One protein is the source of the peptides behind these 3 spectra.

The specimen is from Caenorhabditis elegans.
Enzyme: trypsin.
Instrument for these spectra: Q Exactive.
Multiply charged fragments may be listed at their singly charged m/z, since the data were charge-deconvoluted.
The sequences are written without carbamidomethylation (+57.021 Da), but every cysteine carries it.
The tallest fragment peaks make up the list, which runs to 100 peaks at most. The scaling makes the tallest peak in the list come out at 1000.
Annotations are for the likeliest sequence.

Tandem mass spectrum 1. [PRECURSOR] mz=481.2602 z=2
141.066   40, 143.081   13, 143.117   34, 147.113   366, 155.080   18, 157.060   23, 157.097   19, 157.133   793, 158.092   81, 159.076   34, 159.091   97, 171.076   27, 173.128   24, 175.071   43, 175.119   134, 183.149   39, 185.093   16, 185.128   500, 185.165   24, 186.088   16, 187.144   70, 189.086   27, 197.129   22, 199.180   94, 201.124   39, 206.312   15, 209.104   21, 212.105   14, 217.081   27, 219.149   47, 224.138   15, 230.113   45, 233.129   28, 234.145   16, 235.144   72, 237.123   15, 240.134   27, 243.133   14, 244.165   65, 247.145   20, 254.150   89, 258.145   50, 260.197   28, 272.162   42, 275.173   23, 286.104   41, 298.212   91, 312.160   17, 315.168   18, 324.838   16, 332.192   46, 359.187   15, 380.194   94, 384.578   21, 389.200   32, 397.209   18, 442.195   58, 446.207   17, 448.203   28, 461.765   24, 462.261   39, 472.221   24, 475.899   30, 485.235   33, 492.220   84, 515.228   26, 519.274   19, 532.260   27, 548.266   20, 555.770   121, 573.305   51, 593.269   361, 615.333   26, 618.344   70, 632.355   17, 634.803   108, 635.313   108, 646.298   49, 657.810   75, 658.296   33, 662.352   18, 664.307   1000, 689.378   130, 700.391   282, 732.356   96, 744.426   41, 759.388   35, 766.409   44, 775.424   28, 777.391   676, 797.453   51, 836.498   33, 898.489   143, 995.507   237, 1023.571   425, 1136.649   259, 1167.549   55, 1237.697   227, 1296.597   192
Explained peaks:
| m/z | ion |
|---|---|
| 147.11 | y1 |
| 275.17 | y2 |
| 332.19 | y3 |
| 492.22 | y4 |
| 593.27 | y5 |
| 664.31 | y6 |
| 777.39 | y7 |
| 389.20 | y7++ |
| 185.13 | b2 |
| 298.21 | b3 |
| 258.15 | y2-NH3 |
| 315.17 | y3-NH3 |
| 646.30 | y6-H2O |
| 759.39 | y7-H2O |
| 380.19 | y7-H2O++ |
| 157.13 | a2 |
| 158.09 | GQ-CO internal |
| 186.09 | GQ internal |
| 446.21 | IATC internal |
Candidate: ALIATCGQK [confident, 99%]

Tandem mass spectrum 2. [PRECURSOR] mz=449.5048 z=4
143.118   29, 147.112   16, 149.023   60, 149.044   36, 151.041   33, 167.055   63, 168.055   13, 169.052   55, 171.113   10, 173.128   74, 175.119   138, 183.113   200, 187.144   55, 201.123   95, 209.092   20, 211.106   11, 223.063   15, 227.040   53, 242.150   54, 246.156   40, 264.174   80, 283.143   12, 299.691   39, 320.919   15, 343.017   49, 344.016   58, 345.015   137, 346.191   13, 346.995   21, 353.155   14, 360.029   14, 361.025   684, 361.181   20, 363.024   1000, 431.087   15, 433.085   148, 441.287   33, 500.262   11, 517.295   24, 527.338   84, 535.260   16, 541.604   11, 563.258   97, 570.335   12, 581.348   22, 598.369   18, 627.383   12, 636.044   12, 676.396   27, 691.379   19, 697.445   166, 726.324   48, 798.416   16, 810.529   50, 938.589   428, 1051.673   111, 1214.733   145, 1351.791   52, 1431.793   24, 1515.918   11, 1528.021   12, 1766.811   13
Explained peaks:
| m/z | ion |
|---|---|
| 175.12 | y1 |
| 527.34 | y4 |
| 264.17 | y4++ |
| 299.69 | y5++ |
| 697.45 | y6 |
| 810.53 | y7 |
| 441.29 | y8++ |
| 938.59 | y9 |
| 1051.67 | y10 |
| 1214.73 | y11 |
| 1351.79 | y12 |
| 676.40 | y12++ |
| 581.35 | y5-NH3 |
| 211.11 | b2-H2O |
| 563.26 | b5-H2O |
| 726.32 | b6-H2O |
| 201.12 | a2 |
| 242.15 | LGA internal |
| 353.16 | TNH internal |
Candidate: EVTNHYLGAIVAPVRR [confident, 99%]

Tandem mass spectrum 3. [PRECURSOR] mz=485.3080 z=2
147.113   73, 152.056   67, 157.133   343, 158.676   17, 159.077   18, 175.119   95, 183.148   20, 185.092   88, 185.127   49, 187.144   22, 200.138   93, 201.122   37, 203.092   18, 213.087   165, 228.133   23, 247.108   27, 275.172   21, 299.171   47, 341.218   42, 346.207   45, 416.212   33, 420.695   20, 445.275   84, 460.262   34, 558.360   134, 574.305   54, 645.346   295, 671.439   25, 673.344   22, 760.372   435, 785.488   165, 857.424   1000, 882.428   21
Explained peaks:
| m/z | ion |
|---|---|
| 147.11 | y1 |
| 275.17 | y3 |
| 346.21 | y4 |
| 445.28 | y5 |
| 558.36 | y6 |
| 671.44 | y7 |
| 785.49 | y8 |
| 185.13 | b2 |
| 299.17 | b3 |
| 200.14 | y2-H2O |
| 201.12 | y2-NH3 |
| 157.13 | a2 |
| 228.13 | VAG internal |
| 341.22 | INI internal |
Candidate: AINIIVAGAK [confident, 99%]

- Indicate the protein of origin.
  TOG domain-containing protein (gcn-1, B3CJ34).